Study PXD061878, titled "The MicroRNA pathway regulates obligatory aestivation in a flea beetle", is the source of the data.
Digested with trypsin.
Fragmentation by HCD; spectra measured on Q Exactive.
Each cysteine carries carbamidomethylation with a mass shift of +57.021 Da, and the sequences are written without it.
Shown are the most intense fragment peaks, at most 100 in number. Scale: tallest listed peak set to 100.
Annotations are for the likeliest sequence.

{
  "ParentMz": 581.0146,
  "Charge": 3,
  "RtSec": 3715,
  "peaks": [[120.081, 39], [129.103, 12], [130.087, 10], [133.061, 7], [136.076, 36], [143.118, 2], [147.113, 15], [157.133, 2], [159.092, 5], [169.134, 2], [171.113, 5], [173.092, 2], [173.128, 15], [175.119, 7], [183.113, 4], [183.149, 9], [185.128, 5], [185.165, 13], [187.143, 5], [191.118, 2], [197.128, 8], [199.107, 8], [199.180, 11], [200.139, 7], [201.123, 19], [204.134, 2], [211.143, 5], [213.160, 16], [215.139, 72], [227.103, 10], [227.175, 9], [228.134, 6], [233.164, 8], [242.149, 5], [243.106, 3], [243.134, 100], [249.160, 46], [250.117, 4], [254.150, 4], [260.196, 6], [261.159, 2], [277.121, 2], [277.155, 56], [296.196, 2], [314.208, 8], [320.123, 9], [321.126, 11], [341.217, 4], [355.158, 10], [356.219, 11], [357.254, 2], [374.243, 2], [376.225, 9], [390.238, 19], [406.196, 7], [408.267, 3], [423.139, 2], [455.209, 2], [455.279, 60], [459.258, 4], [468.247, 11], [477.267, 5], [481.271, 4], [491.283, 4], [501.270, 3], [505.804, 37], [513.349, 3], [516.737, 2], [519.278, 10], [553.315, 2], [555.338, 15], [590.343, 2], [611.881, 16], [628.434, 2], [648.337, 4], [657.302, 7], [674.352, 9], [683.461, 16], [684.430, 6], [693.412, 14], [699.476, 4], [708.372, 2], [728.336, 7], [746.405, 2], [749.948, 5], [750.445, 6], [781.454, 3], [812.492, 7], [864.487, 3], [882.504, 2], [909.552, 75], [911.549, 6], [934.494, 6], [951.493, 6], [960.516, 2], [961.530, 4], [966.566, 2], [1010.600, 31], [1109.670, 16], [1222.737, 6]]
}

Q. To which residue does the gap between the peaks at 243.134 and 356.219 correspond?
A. The two peaks differ by 113.085; this matches leucine or isoleucine (L/I), residue mass 113.084.

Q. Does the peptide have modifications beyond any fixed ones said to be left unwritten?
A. No, there is none to report.

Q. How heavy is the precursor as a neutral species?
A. 1740.022 Da, which is the difference m/z − 1.00728 multiplied by 3.

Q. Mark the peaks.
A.
147.113 → y1
260.196 → y2
357.254 → y3
513.349 → y4
683.461 → y6
812.492 → y7
909.552 → y8
455.279 → y8^2
1010.600 → y9
505.804 → y9^2
1109.670 → y10
555.338 → y10^2
611.881 → y11^2
693.412 → y12^2
749.948 → y13^2
243.134 → b2
356.219 → b3
519.278 → b4
129.103 → y1-H2O
130.087 → y1-NH3
501.270 → b4-H2O
215.139 → a2
143.118 → int. GL-CO
171.113 → int. GL
173.128 → int. VT-CO
183.113 → int. VT-H2O
183.149 → int. PI-CO
185.165 → int. LV-CO
199.107 → int. TP
201.123 → int. VT
211.143 → int. PI
213.160 → int. LV
227.103 → int. PE
249.160 → int. IY-CO
277.155 → int. IY
296.196 → int. LVT-H2O
314.208 → int. LVT
376.225 → int. YLV
390.238 → int. IYL
406.196 → int. EIY
477.267 → int. YLVT
136.076 → immonium Y
750.445 → y13^2 M+1

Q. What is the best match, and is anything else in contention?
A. LEIYLVTPEGLRPIK
ID confidence: near certain